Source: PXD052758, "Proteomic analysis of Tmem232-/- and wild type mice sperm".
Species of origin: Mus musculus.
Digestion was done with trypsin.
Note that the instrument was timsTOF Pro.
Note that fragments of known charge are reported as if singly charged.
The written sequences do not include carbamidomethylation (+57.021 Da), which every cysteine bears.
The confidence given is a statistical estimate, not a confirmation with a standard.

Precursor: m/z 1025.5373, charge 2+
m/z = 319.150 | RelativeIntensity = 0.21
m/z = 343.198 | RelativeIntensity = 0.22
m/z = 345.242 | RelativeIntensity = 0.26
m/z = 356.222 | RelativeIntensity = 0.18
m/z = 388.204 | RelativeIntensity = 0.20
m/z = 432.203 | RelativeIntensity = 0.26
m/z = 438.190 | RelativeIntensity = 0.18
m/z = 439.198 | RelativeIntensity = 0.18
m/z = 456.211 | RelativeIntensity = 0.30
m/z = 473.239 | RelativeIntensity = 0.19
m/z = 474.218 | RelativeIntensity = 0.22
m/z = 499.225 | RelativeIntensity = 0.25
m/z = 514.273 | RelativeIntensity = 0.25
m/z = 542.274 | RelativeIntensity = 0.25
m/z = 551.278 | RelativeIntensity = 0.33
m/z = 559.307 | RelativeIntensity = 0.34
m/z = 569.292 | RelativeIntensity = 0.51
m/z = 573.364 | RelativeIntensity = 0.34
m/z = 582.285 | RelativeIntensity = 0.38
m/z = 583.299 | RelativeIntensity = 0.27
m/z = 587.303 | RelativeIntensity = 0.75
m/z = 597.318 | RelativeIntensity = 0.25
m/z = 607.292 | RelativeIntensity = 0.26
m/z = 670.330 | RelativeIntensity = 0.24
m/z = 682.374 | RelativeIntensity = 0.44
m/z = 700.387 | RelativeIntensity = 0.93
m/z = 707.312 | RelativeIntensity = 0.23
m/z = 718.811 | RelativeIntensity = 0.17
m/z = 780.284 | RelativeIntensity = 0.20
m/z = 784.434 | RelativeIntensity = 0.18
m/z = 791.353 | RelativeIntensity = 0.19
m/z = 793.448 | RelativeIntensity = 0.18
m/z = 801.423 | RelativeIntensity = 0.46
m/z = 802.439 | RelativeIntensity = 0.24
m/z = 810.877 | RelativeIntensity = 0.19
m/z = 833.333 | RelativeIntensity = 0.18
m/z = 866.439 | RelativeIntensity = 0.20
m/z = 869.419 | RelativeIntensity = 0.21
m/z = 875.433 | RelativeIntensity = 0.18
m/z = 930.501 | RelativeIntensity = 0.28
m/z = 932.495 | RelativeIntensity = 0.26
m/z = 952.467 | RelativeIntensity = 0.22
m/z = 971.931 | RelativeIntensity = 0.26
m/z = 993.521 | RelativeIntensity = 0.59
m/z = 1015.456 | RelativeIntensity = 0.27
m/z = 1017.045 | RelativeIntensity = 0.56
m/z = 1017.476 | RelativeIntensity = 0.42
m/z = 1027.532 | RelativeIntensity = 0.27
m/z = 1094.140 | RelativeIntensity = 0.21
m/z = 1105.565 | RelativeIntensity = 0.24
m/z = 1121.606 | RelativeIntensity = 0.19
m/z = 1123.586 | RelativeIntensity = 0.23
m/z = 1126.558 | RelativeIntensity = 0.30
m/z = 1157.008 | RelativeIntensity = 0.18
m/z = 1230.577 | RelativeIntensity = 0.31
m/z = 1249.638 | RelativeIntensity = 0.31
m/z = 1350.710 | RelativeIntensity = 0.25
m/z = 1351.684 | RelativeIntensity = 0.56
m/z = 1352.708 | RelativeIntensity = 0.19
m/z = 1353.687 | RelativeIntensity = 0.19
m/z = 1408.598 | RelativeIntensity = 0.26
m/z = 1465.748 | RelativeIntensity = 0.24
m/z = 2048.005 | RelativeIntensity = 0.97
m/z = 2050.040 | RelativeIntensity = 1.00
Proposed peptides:
1) SVTEGLLTQQQYEEVVVK (90%)
Calculated monoisotopic mass: 2049.0630 Da | Explained intensity: 34% | Cleavages seen: 8 of 17 | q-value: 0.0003 | Species: Mus musculus | Neutral mass: 2049.060 Da
Assigned peaks: internal LTQ (343.20), b5-H2O+ (456.21), b5+ (474.22), a6+ (559.31), b6-H2O+ (569.29), y5+ (573.36), b6+ (587.30), b7-H2O+ (682.37), b7+ (700.39), b8+ (801.42), y16++ (932.50), y8+ (993.52), p-NH3++ (1017.05), y9+ (1121.61), y10+ (1249.64), y11+ (1350.71)